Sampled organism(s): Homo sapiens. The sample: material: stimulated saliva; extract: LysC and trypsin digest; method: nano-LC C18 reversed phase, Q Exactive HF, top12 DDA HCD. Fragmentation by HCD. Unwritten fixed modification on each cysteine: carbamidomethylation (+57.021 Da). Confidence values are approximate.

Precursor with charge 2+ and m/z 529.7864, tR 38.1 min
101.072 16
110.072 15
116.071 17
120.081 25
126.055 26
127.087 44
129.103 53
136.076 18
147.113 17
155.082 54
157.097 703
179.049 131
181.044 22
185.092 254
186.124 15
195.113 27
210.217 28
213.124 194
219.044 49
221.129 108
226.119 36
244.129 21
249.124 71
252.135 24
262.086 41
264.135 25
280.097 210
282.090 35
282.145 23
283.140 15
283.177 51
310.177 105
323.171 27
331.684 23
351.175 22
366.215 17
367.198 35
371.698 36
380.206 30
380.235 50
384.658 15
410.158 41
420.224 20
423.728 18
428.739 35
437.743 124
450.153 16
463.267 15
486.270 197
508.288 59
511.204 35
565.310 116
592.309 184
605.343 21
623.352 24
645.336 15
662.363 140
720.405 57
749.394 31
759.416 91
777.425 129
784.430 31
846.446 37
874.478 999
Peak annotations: 116.071 is y1 +P, 213.124 is y2 +P, 310.177 is y3 +P, 367.198 is y4 +G, 592.309 is y6 +PQ, 720.405 is y7 +K, 777.425 is y8 +G, 874.478 is y9 +P, 437.743 is y9^2+, 486.270 is y10^2+ +P, 185.092 is b2 +SP, 282.145 is b3 +P, 749.394 is b8, 846.446 is b9 +P, 423.728 is b9^2+, 195.113 is y2-H2O, 264.135 is b3-H2O, 157.097 is a2, 127.087 is int PG-CO, 155.082 is int PG, 186.124 is int GK, 226.119 is int PQ, 252.135 is int PPG, 283.140 is int PQG, 283.177 is int PGK, 508.288 is int PGKPQ, 565.310 is int PGKPQG, 605.343 is int PPGKPQ, 101.072 is Imm-Q
Possible identities:
1) SPPGKPQGPPP, almost certain, 99%
Modified residues: none; Formula: C48H75N13O14; Calculated mass: 1057.5556 Da; Precursor mass error: +2.5 ppm; Intensity explained: 70%; Backbone bonds with an ion: 9 of 10